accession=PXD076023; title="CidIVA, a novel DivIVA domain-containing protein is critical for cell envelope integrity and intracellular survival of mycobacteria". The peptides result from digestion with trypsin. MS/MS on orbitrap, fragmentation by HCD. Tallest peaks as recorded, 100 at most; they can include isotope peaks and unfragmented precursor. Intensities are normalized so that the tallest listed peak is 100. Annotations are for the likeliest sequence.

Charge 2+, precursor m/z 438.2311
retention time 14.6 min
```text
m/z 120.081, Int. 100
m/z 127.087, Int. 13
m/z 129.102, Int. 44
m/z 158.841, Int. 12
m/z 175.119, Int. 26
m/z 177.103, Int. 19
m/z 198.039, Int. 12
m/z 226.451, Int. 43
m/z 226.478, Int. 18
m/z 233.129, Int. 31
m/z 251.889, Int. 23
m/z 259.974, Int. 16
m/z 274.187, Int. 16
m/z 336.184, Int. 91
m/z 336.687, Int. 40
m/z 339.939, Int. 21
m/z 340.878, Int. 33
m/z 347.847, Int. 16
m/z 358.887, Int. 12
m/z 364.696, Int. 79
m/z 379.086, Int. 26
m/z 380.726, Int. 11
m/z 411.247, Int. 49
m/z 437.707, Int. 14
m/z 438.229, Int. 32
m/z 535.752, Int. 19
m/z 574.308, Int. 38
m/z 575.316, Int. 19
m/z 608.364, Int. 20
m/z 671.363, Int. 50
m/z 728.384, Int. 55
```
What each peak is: y1 +R at 175.12 | y2 +V at 274.19 | y3 +H at 411.25 | y4 +Y at 574.31 | y5 +P at 671.36 | y5++ at 336.18 | y6 +G at 728.38 | y6++ at 364.70 | a2 at 177.10 | parent++ at 438.23 | Imm-F at 120.08 | y5++ 13C at 336.69 | y4 13C at 575.32
Best hit: FGPYHVR
P(correct): 99%
Other candidates: none found
Modified residues: none | Explained intensity: 62% | Bond coverage: 6 of 6 | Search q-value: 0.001 | Measured neutral mass: 874.448 Da | Order not shown by the fragments: none